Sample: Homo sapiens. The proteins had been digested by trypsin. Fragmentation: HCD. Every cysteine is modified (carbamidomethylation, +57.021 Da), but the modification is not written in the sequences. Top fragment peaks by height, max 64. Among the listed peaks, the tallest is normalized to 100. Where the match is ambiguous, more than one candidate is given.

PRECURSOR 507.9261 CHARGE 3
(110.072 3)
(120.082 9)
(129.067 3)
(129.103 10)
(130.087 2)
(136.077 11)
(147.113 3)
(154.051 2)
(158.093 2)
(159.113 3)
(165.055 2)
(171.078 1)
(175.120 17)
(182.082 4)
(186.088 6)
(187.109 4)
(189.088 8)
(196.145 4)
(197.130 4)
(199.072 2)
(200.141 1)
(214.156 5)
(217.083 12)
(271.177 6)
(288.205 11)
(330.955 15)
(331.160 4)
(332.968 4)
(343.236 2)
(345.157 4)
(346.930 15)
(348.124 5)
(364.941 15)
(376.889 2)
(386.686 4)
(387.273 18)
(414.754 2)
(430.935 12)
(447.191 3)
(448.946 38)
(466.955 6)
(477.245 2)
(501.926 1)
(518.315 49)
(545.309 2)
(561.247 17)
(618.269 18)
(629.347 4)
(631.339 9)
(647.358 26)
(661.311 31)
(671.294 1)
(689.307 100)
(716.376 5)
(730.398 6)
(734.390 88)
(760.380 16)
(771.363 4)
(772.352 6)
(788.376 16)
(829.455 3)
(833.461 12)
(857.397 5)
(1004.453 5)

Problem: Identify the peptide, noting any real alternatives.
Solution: MRGTDGAVSEMVLR
ID confidence: 99%

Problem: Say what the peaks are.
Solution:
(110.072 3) [unassigned]
(120.082 9) [unassigned]
(129.067 3) [int(GA)]
(129.103 10) [unassigned]
(130.087 2) [unassigned]
(136.077 11) [unassigned]
(147.113 3) [unassigned]
(154.051 2) [unassigned]
(158.093 2) [y1-17]
(159.113 3) [int(VS-28)]
(165.055 2) [unassigned]
(171.078 1) [unassigned]
(175.120 17) [y1]
(182.082 4) [unassigned]
(186.088 6) [unassigned]
(187.109 4) [int(VS)]
(189.088 8) [int(TD-28)]
(196.145 4) [unassigned]
(197.130 4) [unassigned]
(199.072 2) [int(TD-18)]
(200.141 1) [unassigned]
(214.156 5) [unassigned]
(217.083 12) [int(TD)]
(271.177 6) [y2-17]
(288.205 11) [y2]
(330.955 15) [unassigned]
(331.160 4) [unassigned]
(332.968 4) [unassigned]
(343.236 2) [unassigned]
(345.157 4) [b7^2+]
(346.930 15) [unassigned]
(348.124 5) [int(SEM)]
(364.941 15) [unassigned]
(376.889 2) [unassigned]
(386.686 4) [unassigned]
(387.273 18) [y3]
(414.754 2) [unassigned]
(430.935 12) [unassigned]
(447.191 3) [int(VSEM)]
(448.946 38) [unassigned]
(466.955 6) [unassigned]
(477.245 2) [unassigned]
(501.926 1) [parent-18^3+]
(518.315 49) [y4]
(545.309 2) [unassigned]
(561.247 17) [b5]
(618.269 18) [b6]
(629.347 4) [y5-18]
(631.339 9) [unassigned]
(647.358 26) [y5]
(661.311 31) [a7]
(671.294 1) [b7-18]
(689.307 100) [b7]
(716.376 5) [y6-18]
(730.398 6) [unassigned]
(734.390 88) [y6]
(760.380 16) [a8]
(771.363 4) [unassigned]
(772.352 6) [unassigned]
(788.376 16) [b8]
(829.455 3) [unassigned]
(833.461 12) [y7]
(857.397 5) [b9-18]
(1004.453 5) [b10]

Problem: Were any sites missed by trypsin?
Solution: Cleavage was missed after R2, for a total of 1.

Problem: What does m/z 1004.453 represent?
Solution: m/z 1004.453 = b10; the first 10 residues (MRGTDGAVSE), charge 1+.

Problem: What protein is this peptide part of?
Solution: Protocadherin alpha-9 (PCDHA9, Q9Y5H5), residues 570 to 583.